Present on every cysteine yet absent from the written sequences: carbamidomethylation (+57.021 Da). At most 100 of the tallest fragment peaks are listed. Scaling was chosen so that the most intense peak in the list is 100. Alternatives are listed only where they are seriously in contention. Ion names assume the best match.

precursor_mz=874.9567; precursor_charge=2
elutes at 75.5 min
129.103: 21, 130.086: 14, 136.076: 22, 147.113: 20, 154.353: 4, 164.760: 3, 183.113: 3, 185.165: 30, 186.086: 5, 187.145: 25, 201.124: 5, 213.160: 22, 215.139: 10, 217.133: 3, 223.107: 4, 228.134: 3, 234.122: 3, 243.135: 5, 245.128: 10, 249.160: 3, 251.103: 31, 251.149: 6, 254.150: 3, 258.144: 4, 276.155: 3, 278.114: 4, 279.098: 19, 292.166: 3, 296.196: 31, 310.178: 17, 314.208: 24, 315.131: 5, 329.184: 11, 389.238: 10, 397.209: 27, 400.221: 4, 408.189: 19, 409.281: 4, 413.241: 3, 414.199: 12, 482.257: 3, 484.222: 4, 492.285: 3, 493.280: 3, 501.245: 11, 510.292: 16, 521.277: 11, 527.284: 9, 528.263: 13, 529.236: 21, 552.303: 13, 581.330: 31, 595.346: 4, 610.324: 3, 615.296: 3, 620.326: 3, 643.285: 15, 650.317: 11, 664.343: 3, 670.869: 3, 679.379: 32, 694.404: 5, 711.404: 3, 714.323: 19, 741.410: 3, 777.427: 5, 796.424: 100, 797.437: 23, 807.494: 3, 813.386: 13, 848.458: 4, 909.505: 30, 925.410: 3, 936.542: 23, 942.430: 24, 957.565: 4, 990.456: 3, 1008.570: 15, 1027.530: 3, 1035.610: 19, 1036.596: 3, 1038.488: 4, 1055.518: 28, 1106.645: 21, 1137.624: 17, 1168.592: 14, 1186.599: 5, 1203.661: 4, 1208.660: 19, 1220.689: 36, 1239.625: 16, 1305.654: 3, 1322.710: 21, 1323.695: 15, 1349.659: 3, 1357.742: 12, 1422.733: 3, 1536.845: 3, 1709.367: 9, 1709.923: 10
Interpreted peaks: y1 +K (147.113) | y2 +Y (310.178) | y3 +S (397.209) | y4 +L (510.292) | y5 +A (581.330) | y7 +LI (807.494) | y8 +E (936.542) | y9 +V (1035.610) | y10 +A (1106.645) | y11 +N (1220.689) | y12 +H (1357.742) | y12 2+ (679.379) | b2 +DY (279.098) | b4 +LH (529.236) | b5 +N (643.285) | b6 +A (714.323) | b7 +V (813.386) | b8 +E (942.430) | b9 +L (1055.518) | b9 2+ (528.263) | b10 +I (1168.592) | b11 +A (1239.625) | b11 2+ (620.326) | y1-H2O (129.103) | y1-NH3 (130.086) | y2-H2O (292.166) | y4-H2O (492.285) | y11-NH3 (1203.661) | y12-NH3 2+ (670.869) | b8-NH3 (925.410) | b9-NH3 (1038.488) | b13-NH3 (1422.733) | a2 (251.103) | a4 (501.245) | int LS-H2O (183.113) | int NA (186.086) | int LS (201.124) | int EL-CO (215.139) | int EL (243.135) | int LH (251.149) | int AVEL (413.241) | int NAVE (414.199) | imm Y (136.076)
Peptide candidates:
1) DYLHNAVELIALSYK	90%
Modifications: none
Molecular formula: C81H125N19O24
Calculated monoisotopic mass: 1747.9145 Da
Error: -8.9 ppm
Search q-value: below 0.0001
From protein: GH07821p (mRpS22, Q9VAY9)
Taxon: Drosophila melanogaster
Observed mass: 1747.899 Da
Residues whose order the peaks leave open: D1-Y2
Probable co-eluting peptide: LVTLNAEVIPFYLEK, 2+, precursor 875.00. Ions: b2 (213.160) | y2 (276.155) | b3 (314.208) | y3 (389.238) | y4 (552.303) | b7 (741.410) | y6 (796.424) | y7 (909.505) | y9 (1137.624) | y10 (1208.660) | y11 (1322.710)

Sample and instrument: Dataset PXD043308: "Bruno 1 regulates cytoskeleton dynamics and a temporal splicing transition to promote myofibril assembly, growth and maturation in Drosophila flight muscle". organism=Drosophila melanogaster. Conditions of this sample: material: flight muscle. Proteins were proteolysed with trypsin. MS instrument: Q Exactive HF | fragmentation: HCD.